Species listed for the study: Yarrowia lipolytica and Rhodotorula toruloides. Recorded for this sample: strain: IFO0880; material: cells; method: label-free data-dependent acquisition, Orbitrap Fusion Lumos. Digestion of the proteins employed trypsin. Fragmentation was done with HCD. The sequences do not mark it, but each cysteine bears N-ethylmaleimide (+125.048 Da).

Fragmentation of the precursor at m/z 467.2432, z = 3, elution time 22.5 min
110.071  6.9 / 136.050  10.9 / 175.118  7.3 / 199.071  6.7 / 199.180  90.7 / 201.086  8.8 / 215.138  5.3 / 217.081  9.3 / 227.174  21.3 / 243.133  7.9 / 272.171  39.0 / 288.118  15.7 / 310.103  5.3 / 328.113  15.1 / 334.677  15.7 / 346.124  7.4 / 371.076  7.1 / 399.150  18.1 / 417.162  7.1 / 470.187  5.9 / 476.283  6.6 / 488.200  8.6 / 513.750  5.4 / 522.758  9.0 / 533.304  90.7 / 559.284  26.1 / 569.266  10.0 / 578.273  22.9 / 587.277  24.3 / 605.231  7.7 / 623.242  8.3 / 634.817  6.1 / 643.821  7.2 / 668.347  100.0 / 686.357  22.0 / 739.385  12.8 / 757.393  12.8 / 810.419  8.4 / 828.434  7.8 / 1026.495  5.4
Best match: IIESEAAH(+15.99)GTVTR (prob. 0.90)
Chemical formula: C58H98N18O22 | Precursor error: -1.8 ppm | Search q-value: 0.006
Assignments:
  175.118 y1
  476.283 y4
  533.304 y5
  686.357 y6
  757.393 y7
  828.434 y8
  522.758 y10++
  587.277 y11++
  643.821 y12++
  227.174 b2
  668.347 y6-H2O
  334.677 y6-H2O++
  739.385 y7-H2O
  810.419 y8-H2O
  1026.495 y10-H2O
  513.750 y10-H2O++
  578.273 y11-H2O++
  634.817 y12-H2O++
  199.180 a2
  199.071 internal ES-H2O
  201.086 internal EA
  215.138 internal IE-CO
  217.081 internal ES
  243.133 internal IE
  288.118 internal SEA
  328.113 internal ESE-H2O
  346.124 internal ESE
  417.162 internal ESEA
  110.071 Imm-H